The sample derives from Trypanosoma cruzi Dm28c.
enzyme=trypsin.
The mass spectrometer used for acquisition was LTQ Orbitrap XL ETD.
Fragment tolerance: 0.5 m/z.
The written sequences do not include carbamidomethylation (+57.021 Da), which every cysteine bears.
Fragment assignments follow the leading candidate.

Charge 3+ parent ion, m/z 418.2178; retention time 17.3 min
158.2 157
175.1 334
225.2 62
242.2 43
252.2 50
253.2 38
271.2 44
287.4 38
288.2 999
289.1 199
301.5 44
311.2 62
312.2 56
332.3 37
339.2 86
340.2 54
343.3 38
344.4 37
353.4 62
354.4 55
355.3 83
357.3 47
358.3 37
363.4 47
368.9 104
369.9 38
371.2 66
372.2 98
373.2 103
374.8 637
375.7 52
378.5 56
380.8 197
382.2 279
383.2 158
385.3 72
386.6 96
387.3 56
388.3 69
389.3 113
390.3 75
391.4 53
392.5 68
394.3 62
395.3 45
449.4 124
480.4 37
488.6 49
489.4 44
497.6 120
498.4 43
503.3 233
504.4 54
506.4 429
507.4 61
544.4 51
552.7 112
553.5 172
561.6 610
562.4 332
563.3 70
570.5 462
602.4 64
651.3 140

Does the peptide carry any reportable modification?
Yes, it has acetylation on the N-terminus.

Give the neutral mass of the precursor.
With 1.00728 as the proton mass, (m/z − 1.00728) × 3 = 1251.632 Da.

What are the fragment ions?
389.3 = y3 +NKK, 503.3 = y4 +N, 602.4 = y5 +V, 449.4 = y8 2+ +HSA, 506.4 = y9 2+ +N, 570.5 = y10 2+ +Q, 242.2 = b2 +[Acetyl]-AQ, 651.3 = b6, 339.2 = b3-NH3, 380.8 = y7 2+ or y10 3+, 504.4 = y4 M+1

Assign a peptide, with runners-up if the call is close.
[Acetyl]-AQNHSAVNNKK (very high)